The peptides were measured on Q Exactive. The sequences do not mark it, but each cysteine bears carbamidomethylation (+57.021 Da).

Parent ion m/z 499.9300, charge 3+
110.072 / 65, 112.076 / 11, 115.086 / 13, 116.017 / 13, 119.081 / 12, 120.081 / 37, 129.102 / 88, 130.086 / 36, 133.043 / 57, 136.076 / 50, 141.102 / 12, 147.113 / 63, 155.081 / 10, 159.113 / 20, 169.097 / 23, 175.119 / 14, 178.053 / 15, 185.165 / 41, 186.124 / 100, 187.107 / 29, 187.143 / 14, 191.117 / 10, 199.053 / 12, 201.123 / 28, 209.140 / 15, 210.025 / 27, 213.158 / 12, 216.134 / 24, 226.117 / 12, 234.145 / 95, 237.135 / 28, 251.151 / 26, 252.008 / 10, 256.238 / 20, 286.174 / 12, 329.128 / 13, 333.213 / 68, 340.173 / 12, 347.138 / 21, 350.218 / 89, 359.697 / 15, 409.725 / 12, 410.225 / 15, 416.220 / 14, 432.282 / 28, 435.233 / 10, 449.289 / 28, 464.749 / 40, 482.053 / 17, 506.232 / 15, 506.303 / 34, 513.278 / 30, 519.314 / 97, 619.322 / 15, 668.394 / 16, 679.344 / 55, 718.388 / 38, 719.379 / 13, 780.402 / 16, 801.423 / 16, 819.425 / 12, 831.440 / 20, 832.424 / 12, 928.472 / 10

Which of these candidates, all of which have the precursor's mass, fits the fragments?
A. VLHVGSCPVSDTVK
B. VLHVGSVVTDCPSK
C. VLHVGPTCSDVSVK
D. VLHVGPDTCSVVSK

Select D (VLHVGPDTCSVVSK). Matches among the b and y ions: 5 for A, 6 for B, 7 for C and 14 for D.

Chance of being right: 0.99
Fragment annotation:
- imm(H), 110.07
- y1-H2O, 129.10
- y1-NH3, 130.09
- imm(C(cam)), 133.04
- y1, 147.11
- GP internal, 155.08
- SV-CO internal, 159.11
- SV-H2O internal, 169.10
- a2, 185.17
- SV internal, 187.11
- HV-CO internal, 209.14
- b2, 213.16
- y2-H2O, 216.13
- y2, 234.15
- HV internal, 237.14
- LH internal, 251.15
- SVV internal, 286.17
- CSV-H2O internal, 329.13
- y3, 333.21
- y6 2+, 340.17
- CSV internal, 347.14
- b3, 350.22
- b7 2+, 359.70
- b8 2+, 410.23
- y4, 432.28
- b4, 449.29
- b5, 506.30
- y5, 519.31
- y6, 679.34
- b7, 718.39
- b7 13C, 719.38
- b8-H2O, 801.42